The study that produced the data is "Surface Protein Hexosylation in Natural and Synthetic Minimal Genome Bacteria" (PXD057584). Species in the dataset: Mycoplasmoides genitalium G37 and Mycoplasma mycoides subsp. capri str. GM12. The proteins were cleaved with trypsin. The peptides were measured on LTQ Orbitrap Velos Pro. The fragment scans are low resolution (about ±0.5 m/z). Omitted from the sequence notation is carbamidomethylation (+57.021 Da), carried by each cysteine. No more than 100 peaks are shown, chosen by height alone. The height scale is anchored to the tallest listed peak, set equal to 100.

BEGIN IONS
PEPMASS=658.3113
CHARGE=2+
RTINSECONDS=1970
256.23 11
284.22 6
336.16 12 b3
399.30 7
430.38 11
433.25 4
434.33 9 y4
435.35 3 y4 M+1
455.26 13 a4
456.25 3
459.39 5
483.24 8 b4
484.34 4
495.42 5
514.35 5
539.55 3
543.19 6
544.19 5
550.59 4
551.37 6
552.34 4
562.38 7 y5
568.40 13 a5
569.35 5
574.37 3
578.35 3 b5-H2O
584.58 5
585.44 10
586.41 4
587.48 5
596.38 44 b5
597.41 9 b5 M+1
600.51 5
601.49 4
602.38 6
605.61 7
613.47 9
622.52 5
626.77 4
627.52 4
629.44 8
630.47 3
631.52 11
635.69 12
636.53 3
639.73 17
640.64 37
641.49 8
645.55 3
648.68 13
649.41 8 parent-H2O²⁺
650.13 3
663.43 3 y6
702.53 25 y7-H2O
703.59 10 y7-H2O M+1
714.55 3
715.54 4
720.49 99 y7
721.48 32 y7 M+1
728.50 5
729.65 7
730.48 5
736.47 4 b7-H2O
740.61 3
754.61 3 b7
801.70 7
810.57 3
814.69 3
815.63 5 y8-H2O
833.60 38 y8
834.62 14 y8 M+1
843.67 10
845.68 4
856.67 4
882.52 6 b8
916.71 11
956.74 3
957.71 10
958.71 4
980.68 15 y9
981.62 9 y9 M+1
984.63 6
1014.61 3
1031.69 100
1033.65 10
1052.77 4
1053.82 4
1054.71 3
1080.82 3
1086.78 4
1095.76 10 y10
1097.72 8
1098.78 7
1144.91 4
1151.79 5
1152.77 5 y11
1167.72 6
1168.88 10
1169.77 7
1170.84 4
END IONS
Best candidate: YGDFLGTQGTEK (near certain)
Elemental formula: C58H86N14O21 | Source protein: lipoate--protein ligase (TS59_0298, A0AAE2EIA9) | Position in protein: 279-290 | Peptide ends: one end was not made by the enzyme